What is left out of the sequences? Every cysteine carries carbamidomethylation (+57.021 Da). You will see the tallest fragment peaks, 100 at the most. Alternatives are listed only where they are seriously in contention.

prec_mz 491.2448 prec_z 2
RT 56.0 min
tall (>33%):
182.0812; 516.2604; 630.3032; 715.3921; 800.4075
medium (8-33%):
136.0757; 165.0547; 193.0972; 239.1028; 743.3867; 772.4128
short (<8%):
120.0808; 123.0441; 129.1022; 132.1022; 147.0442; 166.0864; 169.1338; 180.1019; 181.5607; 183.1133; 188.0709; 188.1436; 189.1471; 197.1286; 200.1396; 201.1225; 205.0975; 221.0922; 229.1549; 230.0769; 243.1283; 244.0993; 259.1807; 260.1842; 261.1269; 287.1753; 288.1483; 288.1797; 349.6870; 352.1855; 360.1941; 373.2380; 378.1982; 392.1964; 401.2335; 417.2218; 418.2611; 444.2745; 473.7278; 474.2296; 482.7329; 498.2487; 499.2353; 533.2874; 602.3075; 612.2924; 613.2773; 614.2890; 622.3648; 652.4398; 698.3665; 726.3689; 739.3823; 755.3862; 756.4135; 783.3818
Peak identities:
y1	182.0812
y2	239.1028
y3	352.1855
b2	288.1483
b3	401.2335
b4	516.2604
b5	630.3032
b6	743.3867
b7	800.4075
y2-18	221.0922
b4-18	498.2487
b4-17	499.2353
b5-18	612.2924
b5-17	613.2773
b7-17	783.3818
b7-17(2+)	392.1964
a3	373.2380
a5	602.3075
a6	715.3921
a7	772.4128
precursor-17(2+)	482.7329
int DN	230.0769
imm. Y	136.0757
Best candidate: RMLDNLGY
Probability correct: 99%
Elemental formula: C42H68N12O13S; Precursor mass error: +0.1 ppm; Intensity explained: 75%; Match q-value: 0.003; Precursor neutral mass: 980.475 Da; Specificity: one end was not made by the enzyme; Order not shown by the fragments: R1-M2

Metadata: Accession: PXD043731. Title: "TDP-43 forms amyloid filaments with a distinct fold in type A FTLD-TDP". The biological source of the sample is Homo sapiens. The digestion used chymotrypsin. Spectra were recorded on Orbitrap Eclipse using HCD fragmentation.